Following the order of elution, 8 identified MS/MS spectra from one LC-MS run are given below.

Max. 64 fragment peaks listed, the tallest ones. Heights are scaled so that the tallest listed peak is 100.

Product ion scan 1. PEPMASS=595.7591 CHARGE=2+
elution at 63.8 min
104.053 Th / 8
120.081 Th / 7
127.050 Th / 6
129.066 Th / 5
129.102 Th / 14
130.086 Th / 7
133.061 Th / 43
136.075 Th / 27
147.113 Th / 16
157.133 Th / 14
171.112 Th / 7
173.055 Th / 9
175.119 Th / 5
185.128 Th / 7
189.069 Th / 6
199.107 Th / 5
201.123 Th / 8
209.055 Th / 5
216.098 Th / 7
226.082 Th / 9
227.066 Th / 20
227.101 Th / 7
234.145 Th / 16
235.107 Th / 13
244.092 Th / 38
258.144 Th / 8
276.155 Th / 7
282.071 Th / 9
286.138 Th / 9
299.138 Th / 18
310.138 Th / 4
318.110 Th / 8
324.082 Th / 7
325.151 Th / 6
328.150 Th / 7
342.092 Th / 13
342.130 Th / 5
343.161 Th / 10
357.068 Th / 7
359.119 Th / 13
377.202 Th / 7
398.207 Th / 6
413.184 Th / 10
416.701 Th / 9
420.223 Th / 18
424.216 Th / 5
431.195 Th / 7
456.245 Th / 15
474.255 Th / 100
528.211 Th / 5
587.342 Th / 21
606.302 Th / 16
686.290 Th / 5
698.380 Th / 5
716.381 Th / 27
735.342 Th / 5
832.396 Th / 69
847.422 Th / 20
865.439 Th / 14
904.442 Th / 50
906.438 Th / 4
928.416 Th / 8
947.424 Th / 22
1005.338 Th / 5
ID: DQDPEWWSK (0.99)
Mods: none
Bonds covered: 7 of 8
Ion assignments: 129.102 = y1-H2O; 130.086 = y1-NH3; 147.113 = y1; 216.098 = a2; 226.082 = b2-H2O; 227.066 = b2-NH3; 234.145 = y2; 244.092 = b2; 342.092 = b3-NH3; 342.130 = DPE internal; 359.119 = b3; 413.184 = PEW internal; 416.701 = y6²⁺; 420.223 = y3; 528.211 = DPEW internal; 606.302 = y4; 686.290 = PEWWS internal; 735.342 = y5; 832.396 = y6; 947.424 = y7
Likely interfering peptide: GDLGMEIPTEK, charge 2, m/z 595.29; its peaks: 173.055 = b2; 276.155 = y2; 286.138 = b3; 343.161 = b4; 377.202 = y3; 474.255 = y4; 587.342 = y5; 716.381 = y6; 847.422 = y7; 904.442 = y8

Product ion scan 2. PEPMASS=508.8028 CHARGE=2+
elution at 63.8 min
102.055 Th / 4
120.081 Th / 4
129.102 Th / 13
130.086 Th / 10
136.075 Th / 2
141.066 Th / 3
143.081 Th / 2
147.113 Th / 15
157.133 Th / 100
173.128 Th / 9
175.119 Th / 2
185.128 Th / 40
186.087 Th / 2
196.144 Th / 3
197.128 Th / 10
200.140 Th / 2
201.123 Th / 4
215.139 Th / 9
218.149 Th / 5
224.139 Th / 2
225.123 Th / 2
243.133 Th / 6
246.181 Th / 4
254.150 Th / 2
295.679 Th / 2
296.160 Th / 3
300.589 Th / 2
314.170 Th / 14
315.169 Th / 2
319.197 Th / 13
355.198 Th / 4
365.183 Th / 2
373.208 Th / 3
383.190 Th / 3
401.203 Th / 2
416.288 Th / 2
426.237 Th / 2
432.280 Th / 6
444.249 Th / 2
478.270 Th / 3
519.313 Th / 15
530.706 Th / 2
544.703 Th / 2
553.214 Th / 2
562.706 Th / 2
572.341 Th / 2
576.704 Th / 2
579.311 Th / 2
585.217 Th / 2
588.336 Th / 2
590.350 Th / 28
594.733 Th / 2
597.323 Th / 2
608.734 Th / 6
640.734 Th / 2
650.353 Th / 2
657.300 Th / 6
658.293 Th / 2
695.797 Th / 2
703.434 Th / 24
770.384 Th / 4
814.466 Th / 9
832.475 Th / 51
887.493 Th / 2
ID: AIEIASLTAK (0.99)
Mods: none
Bonds covered: 8 of 9
Ion assignments: 102.055 = imm. E; 129.102 = y1-H2O; 130.086 = y1-NH3; 147.113 = y1; 157.133 = a2; 185.128 = b2; 197.128 = LT-H2O internal; 200.140 = y2-H2O; 201.123 = y2-NH3; 215.139 = LT internal; 218.149 = y2; 225.123 = IE-H2O internal; 243.133 = IE internal; 295.679 = y6²⁺; 296.160 = b3-H2O; 314.170 = b3; 319.197 = y3; 373.208 = ASLT internal; 401.203 = EIAS internal; 432.280 = y4; 519.313 = y5; 572.341 = y6-H2O; 590.350 = y6; 703.434 = y7; 814.466 = y8-H2O; 832.475 = y8

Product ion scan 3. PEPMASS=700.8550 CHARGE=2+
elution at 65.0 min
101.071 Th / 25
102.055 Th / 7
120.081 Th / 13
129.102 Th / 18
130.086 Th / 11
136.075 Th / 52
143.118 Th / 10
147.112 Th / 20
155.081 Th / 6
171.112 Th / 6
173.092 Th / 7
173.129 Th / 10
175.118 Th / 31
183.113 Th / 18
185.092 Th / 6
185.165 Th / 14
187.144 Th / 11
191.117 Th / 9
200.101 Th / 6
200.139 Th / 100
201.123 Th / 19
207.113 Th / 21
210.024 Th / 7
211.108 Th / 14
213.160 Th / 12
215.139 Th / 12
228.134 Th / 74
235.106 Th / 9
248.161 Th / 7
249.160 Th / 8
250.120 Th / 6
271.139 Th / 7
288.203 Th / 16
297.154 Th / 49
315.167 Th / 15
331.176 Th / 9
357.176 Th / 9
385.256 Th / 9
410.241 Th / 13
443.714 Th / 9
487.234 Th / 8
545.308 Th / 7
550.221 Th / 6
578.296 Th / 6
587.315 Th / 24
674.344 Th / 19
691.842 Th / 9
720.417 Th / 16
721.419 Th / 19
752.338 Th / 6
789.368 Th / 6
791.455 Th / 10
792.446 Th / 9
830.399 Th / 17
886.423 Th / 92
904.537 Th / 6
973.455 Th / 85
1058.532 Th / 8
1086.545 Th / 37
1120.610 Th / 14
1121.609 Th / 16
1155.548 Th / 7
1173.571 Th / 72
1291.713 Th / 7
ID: NLSLSPDEELQR (0.99)
Mods: none
Bonds covered: 8 of 11
Ion assignments: 101.071 = imm. Q; 102.055 = imm. E; 173.129 = LS-CO internal; 175.118 = y1; 183.113 = LS-H2O internal; 185.092 = SP internal; 200.139 = a2; 201.123 = LS internal; 211.108 = b2-NH3; 228.134 = b2; 297.154 = b3-H2O; 315.167 = b3; 410.241 = b4-H2O; 443.714 = y7²⁺; 487.234 = y8²⁺; 545.308 = y4; 674.344 = y5; 691.842 = precursor-H2O²⁺; 789.368 = y6; 886.423 = y7; 973.455 = y8; 1086.545 = y9; 1155.548 = y10-H2O; 1173.571 = y10

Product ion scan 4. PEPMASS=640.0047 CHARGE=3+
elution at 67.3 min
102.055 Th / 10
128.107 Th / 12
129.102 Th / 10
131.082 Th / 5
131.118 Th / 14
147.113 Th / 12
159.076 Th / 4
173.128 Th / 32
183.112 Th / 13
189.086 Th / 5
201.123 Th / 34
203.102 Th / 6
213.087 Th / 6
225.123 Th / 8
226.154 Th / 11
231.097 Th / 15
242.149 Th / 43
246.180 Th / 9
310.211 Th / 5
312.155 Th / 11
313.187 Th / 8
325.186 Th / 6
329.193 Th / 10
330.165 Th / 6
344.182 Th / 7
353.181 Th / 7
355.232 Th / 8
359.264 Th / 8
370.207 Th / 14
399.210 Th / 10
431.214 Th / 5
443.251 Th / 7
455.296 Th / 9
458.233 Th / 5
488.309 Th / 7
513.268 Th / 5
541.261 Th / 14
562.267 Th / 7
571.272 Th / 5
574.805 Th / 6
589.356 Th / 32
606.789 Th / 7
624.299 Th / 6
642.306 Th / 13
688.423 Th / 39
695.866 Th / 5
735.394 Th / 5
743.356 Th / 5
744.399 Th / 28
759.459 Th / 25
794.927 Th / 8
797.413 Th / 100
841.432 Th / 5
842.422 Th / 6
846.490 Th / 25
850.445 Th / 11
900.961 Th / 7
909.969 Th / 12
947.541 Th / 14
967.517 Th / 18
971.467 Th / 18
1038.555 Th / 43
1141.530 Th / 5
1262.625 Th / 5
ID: VTETPKDAETSAVTELVK (0.99)
Mods: none
Bonds covered: 14 of 17
Ion assignments: 102.055 = imm. E; 129.102 = y1-H2O; 131.082 = SA-CO internal; 147.113 = y1; 159.076 = SA internal; 173.128 = a2; 183.112 = b2-H2O; 189.086 = TS internal; 201.123 = b2; 203.102 = TE-CO internal; 213.087 = TE-H2O internal; 226.154 = PK internal; 231.097 = TE internal; 246.180 = y2; 312.155 = b3-H2O; 330.165 = b3; 344.182 = TEL internal; 359.264 = y3; 431.214 = b4; 443.251 = VTEL internal; 488.309 = y4; 541.261 = PKDAE internal; 571.272 = b11-H2O²⁺; 589.356 = y5; 606.789 = b12-H2O²⁺; 642.306 = PKDAET internal; 688.423 = y6; 735.394 = y14-H2O²⁺; 744.399 = y14²⁺; 759.459 = y7; 794.927 = y15²⁺; 842.422 = b8; 846.490 = y8; 850.445 = y16-H2O²⁺; 900.961 = y17-H2O²⁺; 909.969 = y17²⁺; 947.541 = y9; 971.467 = b9; 1141.530 = b11-H2O
Likely interfering peptide: LQAGLPLEEPGR, charge 2, m/z 640.35; its peaks: 242.149 = b2; 313.187 = b3; 329.193 = y3; 370.207 = b4; 458.233 = y4; 797.413 = y7; 967.517 = y9; 1038.555 = y10

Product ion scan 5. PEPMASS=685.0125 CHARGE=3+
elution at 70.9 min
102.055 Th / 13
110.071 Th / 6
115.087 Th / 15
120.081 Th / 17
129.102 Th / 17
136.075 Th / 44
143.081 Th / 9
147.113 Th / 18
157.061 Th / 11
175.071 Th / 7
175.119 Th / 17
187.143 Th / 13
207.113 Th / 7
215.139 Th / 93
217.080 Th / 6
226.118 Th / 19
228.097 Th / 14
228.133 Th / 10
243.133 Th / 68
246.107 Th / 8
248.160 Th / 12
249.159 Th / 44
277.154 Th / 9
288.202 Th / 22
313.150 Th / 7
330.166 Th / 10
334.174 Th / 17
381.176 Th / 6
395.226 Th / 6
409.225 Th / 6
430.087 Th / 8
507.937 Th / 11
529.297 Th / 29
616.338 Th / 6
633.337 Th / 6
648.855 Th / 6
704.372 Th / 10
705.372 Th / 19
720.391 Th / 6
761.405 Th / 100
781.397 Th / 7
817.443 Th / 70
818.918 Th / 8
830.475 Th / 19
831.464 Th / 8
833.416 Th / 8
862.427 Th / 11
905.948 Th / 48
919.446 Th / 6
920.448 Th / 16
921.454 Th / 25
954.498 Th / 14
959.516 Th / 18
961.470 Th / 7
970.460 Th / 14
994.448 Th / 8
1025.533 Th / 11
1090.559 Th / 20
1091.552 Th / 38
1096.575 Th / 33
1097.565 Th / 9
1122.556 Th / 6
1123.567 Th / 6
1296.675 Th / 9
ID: IESSDPQSIAAHPPVEFTK (0.99)
Mods: none
Bonds covered: 14 of 18
Ion assignments: 102.055 = imm. E; 110.071 = imm. H; 115.087 = AA-CO internal; 120.081 = imm. F; 129.102 = y1-H2O; 143.081 = AA internal; 147.113 = y1; 215.139 = a2; 217.080 = ES internal; 226.118 = PQ internal; 243.133 = b2; 248.160 = y2; 313.150 = PQS internal; 330.166 = b3; 395.226 = y3; 409.225 = y7²⁺; 648.855 = y12²⁺; 704.372 = y13-NH3²⁺; 720.391 = y6; 761.405 = y14²⁺; 817.443 = y7; 818.918 = y15²⁺; 862.427 = y16²⁺; 905.948 = y17²⁺; 954.498 = y8; 961.470 = y18-H2O²⁺; 970.460 = y18²⁺; 1025.533 = y9; 1096.575 = y10; 1296.675 = y12
Likely interfering peptide: SSAYETLNEVVR, charge 2, m/z 684.34; its peaks: 175.071 = b2; 175.119 = y1; 246.107 = b3; 616.338 = y5; 830.475 = y7; 959.516 = y8

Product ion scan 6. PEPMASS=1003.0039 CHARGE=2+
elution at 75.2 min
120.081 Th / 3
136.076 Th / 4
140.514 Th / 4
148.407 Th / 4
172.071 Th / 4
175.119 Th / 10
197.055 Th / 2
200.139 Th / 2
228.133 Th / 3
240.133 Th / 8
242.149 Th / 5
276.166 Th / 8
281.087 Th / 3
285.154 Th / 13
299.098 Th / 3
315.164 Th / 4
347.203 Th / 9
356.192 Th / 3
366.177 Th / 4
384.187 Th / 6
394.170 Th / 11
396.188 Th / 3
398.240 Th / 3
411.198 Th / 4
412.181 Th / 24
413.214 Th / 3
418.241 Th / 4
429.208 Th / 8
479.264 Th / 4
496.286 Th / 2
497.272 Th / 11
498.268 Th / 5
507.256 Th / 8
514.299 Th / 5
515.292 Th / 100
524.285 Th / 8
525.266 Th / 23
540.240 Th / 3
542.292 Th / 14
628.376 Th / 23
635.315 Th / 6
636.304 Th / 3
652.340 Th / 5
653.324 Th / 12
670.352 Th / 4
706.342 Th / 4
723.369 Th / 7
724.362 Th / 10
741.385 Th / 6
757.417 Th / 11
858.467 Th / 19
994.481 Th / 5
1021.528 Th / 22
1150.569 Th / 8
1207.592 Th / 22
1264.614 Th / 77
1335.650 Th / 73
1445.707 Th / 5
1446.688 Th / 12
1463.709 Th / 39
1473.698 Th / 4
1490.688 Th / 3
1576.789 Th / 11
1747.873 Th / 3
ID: GSIGNLQAGGEYTELPAATR (0.99)
Mods: none
Bonds covered: 16 of 19
Ion assignments: 136.076 = imm. Y; 172.071 = GN internal; 175.119 = y1; 200.139 = NL-CO internal; 228.133 = NL internal; 240.133 = b3-H2O; 242.149 = LQ internal; 276.166 = y2; 285.154 = IGN internal; 315.164 = b4; 347.203 = y3; 356.192 = NLQ internal; 398.240 = IGNL internal; 411.198 = b5-H2O; 412.181 = b5-NH3; 413.214 = GNLQ internal; 418.241 = y4; 429.208 = b5; 498.268 = y5-NH3; 514.299 = a6; 515.292 = y5; 524.285 = b6-H2O; 525.266 = b6-NH3; 542.292 = b6; 628.376 = y6; 652.340 = b7-H2O; 653.324 = b7-NH3; 670.352 = b7; 724.362 = b8-NH3; 741.385 = b8; 757.417 = y7; 858.467 = y8; 994.481 = precursor-NH3²⁺; 1021.528 = y9; 1150.569 = y10; 1207.592 = y11; 1264.614 = y12; 1335.650 = y13; 1445.707 = y14-H2O; 1446.688 = y14-NH3; 1463.709 = y14; 1576.789 = y15

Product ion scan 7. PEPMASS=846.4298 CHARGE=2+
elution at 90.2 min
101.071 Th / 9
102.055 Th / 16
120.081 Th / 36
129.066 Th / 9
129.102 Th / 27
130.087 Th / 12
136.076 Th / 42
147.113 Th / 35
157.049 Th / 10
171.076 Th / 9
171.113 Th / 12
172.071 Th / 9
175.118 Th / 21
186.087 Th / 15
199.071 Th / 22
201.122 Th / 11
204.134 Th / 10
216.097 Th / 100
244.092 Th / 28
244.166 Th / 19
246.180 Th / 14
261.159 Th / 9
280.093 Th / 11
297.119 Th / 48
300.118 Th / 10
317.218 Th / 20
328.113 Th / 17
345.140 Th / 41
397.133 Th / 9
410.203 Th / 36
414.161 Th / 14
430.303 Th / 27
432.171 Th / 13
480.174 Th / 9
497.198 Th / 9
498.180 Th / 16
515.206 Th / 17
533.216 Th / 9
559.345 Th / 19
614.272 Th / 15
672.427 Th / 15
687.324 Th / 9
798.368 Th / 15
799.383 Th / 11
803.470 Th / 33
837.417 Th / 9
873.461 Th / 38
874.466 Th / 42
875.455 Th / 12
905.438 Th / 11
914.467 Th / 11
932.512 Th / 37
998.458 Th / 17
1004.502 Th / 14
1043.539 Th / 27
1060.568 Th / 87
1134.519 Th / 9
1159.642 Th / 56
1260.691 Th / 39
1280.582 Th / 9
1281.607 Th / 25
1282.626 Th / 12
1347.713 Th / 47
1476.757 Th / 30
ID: TNESTVQEMLELAVK (0.99)
Mods: none
Bonds covered: 13 of 14
Ion assignments: 101.071 = imm. Q; 102.055 = imm. E; 129.102 = y1-H2O; 130.087 = y1-NH3; 147.113 = y1; 171.113 = AV internal; 199.071 = b2-NH3; 201.122 = TV internal; 216.097 = b2; 244.092 = NE internal; 246.180 = y2; 317.218 = y3; 328.113 = b3-NH3; 345.140 = b3; 414.161 = b4-H2O; 430.303 = y4; 432.171 = b4; 515.206 = b5-H2O; 533.216 = b5; 559.345 = y5; 614.272 = b6-H2O; 672.427 = y6; 803.470 = y7; 837.417 = precursor-H2O²⁺; 932.512 = y8; 1043.539 = y9-NH3; 1060.568 = y9; 1159.642 = y10; 1260.691 = y11; 1347.713 = y12; 1476.757 = y13

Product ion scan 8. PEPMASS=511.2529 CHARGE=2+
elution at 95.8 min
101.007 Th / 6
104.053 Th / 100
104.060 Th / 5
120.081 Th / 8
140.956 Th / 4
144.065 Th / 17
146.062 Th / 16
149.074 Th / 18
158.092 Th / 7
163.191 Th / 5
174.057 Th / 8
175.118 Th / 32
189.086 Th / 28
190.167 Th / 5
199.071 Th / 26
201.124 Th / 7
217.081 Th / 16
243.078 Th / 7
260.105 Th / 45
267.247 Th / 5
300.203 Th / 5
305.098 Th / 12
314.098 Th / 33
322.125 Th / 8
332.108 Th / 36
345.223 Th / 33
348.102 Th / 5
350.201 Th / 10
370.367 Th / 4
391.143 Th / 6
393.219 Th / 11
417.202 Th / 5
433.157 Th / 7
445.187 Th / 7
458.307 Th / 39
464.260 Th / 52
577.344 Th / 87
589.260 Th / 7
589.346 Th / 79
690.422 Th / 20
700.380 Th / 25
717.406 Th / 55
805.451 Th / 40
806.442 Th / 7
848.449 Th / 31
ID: [Acetyl]-MMQMLGLR (0.99)
Mods: acetylation on the N-terminus
Bonds covered: 6 of 7
Ion assignments: 104.053 = imm. M; 146.062 = a1; 158.092 = y1-NH3; 174.057 = b1; 175.118 = y1; 260.105 = MQ internal; 305.098 = b2; 345.223 = y3; 391.143 = MQM internal; 433.157 = b3; 458.307 = y4; 589.346 = y5; 700.380 = y6-NH3; 717.406 = y6; 848.449 = y7
Likely interfering peptide: DTDILAAFR, charge 2, m/z 511.27; its peaks: 217.081 = b2; 332.108 = b3; 464.260 = y4; 577.344 = y5; 805.451 = y7

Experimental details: The biological material was derived from Marchantia polymorpha. Sample details: run type: fraction series; material: thallus with rhizoids; pooled conditions: Tak-1, Tak-2, Mpfer-1, Mpmri-1; extract: strong cation exchange fractionation; fraction: SCX fraction 5. Proteins were proteolysed with trypsin. Fragmentation was carried out by HCD, with Q Exactive Plus as the instrument.